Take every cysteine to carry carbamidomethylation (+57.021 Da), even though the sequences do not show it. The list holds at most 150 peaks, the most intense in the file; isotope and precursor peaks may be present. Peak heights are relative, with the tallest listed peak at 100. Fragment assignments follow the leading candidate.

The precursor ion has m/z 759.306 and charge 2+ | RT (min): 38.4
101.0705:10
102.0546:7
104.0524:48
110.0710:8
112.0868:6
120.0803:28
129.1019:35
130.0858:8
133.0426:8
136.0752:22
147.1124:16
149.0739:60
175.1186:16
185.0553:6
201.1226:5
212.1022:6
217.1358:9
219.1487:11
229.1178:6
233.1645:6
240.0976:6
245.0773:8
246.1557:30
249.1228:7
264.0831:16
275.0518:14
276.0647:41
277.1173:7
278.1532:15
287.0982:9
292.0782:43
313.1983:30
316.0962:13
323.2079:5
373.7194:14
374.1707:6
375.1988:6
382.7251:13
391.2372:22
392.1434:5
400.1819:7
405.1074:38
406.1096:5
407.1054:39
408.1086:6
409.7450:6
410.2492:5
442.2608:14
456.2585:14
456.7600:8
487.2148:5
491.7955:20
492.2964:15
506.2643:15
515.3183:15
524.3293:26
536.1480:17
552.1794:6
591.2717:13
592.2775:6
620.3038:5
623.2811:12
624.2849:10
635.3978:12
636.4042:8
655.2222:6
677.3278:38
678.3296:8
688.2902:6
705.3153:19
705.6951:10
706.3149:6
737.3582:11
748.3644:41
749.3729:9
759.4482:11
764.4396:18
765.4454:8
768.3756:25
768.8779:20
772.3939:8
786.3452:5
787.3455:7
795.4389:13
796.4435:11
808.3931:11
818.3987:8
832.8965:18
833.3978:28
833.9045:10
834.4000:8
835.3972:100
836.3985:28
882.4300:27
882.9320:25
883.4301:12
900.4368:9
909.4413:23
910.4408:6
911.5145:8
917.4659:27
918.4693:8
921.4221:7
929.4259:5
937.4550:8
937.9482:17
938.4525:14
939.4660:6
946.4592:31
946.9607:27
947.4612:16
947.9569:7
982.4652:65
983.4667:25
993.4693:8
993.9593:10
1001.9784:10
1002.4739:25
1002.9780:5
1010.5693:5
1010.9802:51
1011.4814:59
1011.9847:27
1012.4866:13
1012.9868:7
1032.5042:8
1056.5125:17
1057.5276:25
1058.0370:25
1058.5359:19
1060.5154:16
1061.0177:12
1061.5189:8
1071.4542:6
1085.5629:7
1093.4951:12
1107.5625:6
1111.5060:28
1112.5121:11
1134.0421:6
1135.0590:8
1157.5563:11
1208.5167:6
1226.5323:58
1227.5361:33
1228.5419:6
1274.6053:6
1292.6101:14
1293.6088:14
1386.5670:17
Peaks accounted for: 147.1124 y1; 278.1532 y2; 391.2372 y3; 506.2643 y4; 620.3038 y5; 677.3278 y6; 748.3644 y7; 835.3972 y8; 982.4652 y9; 1111.5060 y10; 1226.5323 y11; 1386.5670 y12; 292.0782 b2; 407.1054 b3; 536.1480 b4; 129.1019 y1-H2O; 130.0858 y1-NH3; 1093.4951 y10-H2O; 1208.5167 y11-H2O; 264.0831 a2; 287.0982 internal GND; 392.1434 internal DEF; 400.1819 internal GNDL; 405.1074 internal CDE; 552.1794 internal CDEF; 102.0546 Imm-E; 104.0524 Imm-M; 120.0803 Imm-F; 133.0426 Imm-C(cam); 406.1096 internal CDE isotope; 408.1086 b3 isotope; 678.3296 y6 isotope; 749.3729 y7 isotope; 836.3985 y8 isotope; 983.4667 y9 isotope; 1112.5121 y10 isotope; 1227.5361 y11 isotope; 1228.5419 y11 2nd isotope
Match: MCDEFSAGNDLMK [almost certain, 99%]
PTMs: only the fixed ones
Theoretical neutral mass: 1516.5996 Da
Intensity explained: 36%
Bonds covered: 12 of 12
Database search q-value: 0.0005
Neutral mass: 1516.597 Da
Likely also present: MTQTFTANDFSVR/2 at m/z 759.35, with 175.1186 y1; 737.3582 y6; 808.3931 y7; 909.4413 y8; 1056.5125 y9; 1157.5563 y10

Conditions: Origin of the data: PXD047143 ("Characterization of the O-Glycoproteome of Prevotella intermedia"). The sample under study is from Prevotella intermedia ATCC 25611 = DSM 20706. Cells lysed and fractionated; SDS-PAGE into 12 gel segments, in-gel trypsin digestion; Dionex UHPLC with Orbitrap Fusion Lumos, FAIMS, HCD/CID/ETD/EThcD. Sample details: strain: ATCC 25611. The peptides come from proteins digested with trypsin. The spectra were recorded on Orbitrap Fusion Lumos.